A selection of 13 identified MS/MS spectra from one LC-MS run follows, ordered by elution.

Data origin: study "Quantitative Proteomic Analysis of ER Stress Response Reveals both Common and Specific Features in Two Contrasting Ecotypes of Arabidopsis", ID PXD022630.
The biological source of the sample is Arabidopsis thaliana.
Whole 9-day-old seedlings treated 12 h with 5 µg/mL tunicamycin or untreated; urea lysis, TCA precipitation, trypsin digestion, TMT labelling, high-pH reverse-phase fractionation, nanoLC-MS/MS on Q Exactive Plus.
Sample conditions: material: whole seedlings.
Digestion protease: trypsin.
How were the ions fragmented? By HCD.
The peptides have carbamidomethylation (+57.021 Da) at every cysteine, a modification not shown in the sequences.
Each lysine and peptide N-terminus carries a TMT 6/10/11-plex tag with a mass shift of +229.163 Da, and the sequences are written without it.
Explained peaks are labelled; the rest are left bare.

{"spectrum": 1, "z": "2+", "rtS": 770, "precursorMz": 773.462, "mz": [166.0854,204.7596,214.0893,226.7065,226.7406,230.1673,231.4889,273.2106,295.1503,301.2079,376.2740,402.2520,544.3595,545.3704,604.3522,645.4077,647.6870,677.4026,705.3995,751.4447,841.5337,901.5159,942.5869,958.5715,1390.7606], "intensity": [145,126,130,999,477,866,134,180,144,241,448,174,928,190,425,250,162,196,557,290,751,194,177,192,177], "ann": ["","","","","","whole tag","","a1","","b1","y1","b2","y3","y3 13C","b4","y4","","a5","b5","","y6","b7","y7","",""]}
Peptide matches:
  ATTTTPVTPAK | very strong, 99%
PTMs: only the fixed ones | Matched intensity: 65% | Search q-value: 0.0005

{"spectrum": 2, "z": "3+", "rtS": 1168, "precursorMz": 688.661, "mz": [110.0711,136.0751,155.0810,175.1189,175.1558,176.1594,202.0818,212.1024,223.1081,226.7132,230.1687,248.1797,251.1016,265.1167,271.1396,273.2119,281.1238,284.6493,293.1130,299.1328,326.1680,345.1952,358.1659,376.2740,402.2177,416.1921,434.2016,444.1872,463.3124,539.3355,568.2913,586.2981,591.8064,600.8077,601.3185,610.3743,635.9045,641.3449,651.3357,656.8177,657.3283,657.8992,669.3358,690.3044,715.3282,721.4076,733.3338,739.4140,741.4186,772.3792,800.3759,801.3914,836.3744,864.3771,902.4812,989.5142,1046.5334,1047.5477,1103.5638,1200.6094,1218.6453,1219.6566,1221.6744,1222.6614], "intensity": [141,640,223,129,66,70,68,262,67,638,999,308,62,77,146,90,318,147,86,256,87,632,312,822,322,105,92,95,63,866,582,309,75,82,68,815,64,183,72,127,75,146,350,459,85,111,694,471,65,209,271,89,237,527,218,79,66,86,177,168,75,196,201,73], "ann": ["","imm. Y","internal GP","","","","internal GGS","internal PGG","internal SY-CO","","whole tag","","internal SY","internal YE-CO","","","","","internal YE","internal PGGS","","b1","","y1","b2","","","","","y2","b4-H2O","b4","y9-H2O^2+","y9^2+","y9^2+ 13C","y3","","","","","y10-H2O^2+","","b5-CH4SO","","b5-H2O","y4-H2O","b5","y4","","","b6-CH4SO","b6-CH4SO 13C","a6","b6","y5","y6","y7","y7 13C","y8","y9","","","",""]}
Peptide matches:
  N[+0.9840]GPSM[+15.9949]MPGGSYEAYK | very strong, 99%
PTMs: deamidation on N1 and oxidation on M5 | Matched intensity: 70% | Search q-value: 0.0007 | From protein: 6-phosphogluconate dehydrogenase, decarboxylating 2 (PGD2, Q9FWA3) | Position in protein: 141-155

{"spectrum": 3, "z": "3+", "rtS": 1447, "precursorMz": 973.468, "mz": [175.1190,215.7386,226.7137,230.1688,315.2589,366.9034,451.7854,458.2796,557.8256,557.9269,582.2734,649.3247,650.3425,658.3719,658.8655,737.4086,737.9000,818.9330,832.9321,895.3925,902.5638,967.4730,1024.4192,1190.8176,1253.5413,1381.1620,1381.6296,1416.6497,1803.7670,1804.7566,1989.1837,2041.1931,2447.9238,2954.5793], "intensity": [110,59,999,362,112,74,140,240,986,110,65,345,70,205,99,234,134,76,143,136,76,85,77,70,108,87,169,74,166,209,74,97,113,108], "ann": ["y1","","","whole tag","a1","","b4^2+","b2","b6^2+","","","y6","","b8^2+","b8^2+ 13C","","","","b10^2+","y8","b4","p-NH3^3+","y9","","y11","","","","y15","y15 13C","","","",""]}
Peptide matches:
  IDSKPN[+0.9840]SNWYTQEMDSTSQAR isolated at M+1 | strong, 85%
PTMs: deamidation on N6 | Matched intensity: 58% | From protein: Xyloglucan endotransglucosylase/hydrolase protein 24 (XTH24, P24806) | Position in protein: 217-237

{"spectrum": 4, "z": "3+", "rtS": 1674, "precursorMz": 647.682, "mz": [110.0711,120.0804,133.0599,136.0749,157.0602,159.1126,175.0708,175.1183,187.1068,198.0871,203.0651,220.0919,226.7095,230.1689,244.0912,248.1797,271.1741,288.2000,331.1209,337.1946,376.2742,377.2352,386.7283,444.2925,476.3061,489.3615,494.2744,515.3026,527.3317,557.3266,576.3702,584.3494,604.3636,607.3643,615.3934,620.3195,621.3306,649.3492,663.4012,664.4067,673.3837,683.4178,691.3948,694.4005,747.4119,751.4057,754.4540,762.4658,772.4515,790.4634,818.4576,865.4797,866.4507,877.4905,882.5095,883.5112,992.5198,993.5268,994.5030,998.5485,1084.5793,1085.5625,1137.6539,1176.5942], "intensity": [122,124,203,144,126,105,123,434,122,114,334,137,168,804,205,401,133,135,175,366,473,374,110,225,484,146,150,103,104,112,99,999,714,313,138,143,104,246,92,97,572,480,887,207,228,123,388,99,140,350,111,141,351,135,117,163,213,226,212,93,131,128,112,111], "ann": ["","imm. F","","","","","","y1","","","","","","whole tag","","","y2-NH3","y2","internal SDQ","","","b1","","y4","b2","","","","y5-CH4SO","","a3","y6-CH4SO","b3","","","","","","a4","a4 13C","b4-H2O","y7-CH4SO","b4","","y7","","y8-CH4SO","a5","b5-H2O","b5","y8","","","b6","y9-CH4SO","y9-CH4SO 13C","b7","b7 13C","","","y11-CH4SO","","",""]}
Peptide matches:
  FVQSVSDQAVGM[+15.9949]GVIR isolated at M+3 | very strong, 99%
PTMs: oxidation on M12 | Matched intensity: 60% | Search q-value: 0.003

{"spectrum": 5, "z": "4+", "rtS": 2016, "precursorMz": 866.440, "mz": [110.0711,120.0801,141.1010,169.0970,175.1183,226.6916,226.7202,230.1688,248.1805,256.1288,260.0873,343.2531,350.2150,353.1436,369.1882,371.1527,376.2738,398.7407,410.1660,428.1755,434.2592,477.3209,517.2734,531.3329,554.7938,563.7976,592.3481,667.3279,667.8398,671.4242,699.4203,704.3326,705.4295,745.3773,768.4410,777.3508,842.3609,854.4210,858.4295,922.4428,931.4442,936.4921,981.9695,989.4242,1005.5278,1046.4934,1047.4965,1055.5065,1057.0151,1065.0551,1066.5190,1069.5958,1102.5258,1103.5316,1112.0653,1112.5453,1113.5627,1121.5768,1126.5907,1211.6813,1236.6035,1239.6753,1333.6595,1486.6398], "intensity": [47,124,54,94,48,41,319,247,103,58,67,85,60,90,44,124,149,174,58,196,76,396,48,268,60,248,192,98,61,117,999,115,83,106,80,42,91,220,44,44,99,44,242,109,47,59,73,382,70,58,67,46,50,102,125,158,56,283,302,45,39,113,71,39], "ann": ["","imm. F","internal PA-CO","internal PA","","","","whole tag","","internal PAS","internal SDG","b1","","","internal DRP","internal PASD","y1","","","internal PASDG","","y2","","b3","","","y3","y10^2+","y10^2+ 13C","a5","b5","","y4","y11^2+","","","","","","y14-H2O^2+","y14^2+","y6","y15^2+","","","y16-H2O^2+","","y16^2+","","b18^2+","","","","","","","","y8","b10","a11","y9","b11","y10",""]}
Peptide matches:
  ISTPAPASDGLLFTEQDRPN[+0.9840]GQACLDTK isolated at M+1 | strong, 90%
PTMs: deamidation on N20 | Matched intensity: 65% | From protein: Bifunctional nuclease 1 (BBD1, Q9FWS6) | Position in protein: 258-285

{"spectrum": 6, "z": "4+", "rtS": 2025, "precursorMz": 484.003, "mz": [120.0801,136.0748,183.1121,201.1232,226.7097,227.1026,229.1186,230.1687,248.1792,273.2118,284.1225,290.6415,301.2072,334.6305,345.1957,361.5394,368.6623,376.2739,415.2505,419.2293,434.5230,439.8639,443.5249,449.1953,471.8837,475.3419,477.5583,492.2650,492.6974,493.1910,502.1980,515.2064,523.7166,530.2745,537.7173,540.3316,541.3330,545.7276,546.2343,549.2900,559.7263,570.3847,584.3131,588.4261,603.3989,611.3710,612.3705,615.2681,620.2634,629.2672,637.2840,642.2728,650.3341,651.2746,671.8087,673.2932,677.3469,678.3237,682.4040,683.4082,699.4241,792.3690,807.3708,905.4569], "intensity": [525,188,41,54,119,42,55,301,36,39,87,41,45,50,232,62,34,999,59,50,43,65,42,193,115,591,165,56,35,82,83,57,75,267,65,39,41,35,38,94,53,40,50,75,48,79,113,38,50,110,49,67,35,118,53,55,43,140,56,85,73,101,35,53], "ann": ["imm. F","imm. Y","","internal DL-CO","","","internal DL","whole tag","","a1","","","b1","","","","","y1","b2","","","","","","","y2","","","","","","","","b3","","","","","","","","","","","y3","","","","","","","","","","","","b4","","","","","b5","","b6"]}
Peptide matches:
  ANDFDLMYEQVK isolated at M+2 | very strong, 99%
PTMs: only the fixed ones | Matched intensity: 49% | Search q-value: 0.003 | From protein: Phosphoribulokinase, chloroplastic (At1g32060, P25697) | Position in protein: 124-135

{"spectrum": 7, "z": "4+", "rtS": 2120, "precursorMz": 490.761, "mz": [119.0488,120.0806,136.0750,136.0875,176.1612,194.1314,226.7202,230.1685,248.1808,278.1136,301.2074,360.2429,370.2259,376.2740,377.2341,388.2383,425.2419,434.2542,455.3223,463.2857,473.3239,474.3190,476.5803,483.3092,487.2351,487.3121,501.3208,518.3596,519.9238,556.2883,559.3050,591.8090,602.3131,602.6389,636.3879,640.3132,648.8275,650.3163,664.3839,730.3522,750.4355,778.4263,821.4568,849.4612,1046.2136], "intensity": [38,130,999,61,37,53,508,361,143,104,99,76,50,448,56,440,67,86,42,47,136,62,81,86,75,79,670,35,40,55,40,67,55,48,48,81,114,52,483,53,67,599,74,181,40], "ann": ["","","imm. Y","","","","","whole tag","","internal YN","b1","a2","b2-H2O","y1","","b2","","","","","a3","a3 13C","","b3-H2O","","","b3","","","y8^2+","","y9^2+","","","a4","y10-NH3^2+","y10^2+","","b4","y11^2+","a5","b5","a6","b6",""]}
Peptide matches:
  ASIYNAMPLAGVEK with a calcium ion in place of two protons (+37.947 Da) (unlocalised) | strong, 90%

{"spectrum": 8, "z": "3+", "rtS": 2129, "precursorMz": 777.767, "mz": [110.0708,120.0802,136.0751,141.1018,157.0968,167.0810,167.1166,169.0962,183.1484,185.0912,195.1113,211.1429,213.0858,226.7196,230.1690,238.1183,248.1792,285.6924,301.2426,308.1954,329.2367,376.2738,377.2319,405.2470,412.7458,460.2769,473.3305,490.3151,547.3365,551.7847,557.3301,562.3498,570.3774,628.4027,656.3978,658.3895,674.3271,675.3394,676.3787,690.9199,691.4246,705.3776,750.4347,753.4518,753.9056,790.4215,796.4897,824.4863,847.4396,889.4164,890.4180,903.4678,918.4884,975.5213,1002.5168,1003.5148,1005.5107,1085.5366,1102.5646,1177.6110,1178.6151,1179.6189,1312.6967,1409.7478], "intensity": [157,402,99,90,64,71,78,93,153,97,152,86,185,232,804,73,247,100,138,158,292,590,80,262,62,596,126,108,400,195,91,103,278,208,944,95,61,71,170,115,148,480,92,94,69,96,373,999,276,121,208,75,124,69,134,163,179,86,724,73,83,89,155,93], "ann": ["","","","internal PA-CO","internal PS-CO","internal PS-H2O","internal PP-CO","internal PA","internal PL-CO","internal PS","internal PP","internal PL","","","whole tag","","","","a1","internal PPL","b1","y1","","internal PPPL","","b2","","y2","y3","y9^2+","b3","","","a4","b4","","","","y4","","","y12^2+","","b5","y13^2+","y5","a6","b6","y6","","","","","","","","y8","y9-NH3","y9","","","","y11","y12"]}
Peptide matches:
  VMPVPAPPPLPSAGNEGNK isolated at M+1 | very strong, 99%
PTMs: only the fixed ones | Matched intensity: 71% | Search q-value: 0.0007 | From protein: Protein YIP4b (YIP4B, Q93VH1) | Position in protein: 74-92

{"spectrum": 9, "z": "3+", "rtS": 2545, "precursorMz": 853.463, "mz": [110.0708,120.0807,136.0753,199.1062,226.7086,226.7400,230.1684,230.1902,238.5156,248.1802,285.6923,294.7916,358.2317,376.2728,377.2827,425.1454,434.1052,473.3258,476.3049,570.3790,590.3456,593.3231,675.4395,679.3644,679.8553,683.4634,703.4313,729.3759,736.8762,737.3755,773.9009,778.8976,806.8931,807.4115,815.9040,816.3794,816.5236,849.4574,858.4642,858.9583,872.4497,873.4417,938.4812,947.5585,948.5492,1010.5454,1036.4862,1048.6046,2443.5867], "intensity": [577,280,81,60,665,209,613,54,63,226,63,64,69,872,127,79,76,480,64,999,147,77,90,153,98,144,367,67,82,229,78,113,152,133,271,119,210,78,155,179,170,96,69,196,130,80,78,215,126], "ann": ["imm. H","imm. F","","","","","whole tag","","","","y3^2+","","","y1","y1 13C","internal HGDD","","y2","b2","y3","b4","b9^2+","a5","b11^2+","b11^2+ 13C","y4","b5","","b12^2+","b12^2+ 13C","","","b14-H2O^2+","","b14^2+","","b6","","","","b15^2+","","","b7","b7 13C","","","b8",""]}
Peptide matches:
  FVGGIIMTHGDDTGLMLPPK isolated at M+1 | very strong, 99%
PTMs: only the fixed ones | Matched intensity: 70% | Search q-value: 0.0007

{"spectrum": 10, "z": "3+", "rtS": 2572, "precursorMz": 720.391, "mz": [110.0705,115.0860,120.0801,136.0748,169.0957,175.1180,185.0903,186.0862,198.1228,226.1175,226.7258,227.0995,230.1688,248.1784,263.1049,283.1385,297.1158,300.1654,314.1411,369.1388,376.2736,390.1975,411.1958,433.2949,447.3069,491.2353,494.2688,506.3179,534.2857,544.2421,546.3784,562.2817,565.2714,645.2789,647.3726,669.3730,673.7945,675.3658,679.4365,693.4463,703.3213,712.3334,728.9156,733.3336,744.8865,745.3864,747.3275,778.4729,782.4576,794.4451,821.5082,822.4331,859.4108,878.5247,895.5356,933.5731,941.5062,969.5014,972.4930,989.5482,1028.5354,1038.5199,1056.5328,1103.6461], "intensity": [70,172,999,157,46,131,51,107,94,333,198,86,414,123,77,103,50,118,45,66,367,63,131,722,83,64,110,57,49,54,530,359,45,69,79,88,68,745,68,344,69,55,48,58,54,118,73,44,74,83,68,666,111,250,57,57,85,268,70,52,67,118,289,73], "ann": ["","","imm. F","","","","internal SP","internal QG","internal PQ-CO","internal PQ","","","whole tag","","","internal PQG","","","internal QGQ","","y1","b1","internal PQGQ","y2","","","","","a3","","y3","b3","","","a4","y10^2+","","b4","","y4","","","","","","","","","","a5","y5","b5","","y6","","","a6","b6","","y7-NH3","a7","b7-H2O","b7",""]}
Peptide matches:
  CTALFFSPQGQFLGK | very strong, 99%
PTMs: only the fixed ones | Matched intensity: 72% | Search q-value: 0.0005

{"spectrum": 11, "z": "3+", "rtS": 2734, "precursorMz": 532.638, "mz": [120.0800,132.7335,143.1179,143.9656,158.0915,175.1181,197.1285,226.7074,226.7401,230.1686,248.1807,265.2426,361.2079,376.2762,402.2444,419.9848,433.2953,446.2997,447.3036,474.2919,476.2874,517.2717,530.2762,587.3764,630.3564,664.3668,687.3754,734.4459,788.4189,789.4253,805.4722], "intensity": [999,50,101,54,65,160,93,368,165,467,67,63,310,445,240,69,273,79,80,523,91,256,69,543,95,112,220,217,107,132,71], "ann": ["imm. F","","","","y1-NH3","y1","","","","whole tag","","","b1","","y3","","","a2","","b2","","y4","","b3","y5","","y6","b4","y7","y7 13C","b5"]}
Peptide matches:
  MILFATGLDNIR isolated at M+3 | very strong, 99%
PTMs: only the fixed ones | Matched intensity: 68% | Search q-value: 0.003

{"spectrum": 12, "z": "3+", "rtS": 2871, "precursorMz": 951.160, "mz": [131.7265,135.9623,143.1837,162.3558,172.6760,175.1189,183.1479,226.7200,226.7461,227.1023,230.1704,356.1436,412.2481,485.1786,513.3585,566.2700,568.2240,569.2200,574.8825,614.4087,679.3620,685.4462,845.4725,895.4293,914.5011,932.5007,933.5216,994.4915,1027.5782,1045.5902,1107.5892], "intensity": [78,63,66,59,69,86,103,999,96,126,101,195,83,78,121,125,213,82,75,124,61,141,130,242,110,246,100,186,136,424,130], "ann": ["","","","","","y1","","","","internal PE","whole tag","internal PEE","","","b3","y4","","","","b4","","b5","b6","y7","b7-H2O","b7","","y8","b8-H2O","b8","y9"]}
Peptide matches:
  ALVTACSLPEEETLLVTEVYNNR isolated at M+1 | very strong, 99%
PTMs: only the fixed ones | Matched intensity: 54% | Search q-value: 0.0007

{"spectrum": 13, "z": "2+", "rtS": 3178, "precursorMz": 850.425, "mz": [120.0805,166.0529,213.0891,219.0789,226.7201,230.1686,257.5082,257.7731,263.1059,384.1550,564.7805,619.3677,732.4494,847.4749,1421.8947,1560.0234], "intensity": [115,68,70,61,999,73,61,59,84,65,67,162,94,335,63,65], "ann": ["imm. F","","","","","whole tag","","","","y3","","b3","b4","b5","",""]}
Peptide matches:
  LFEIDPDGTVM[+15.9949]AF | strong, 90%
PTMs: oxidation on M11 | Matched intensity: 35% | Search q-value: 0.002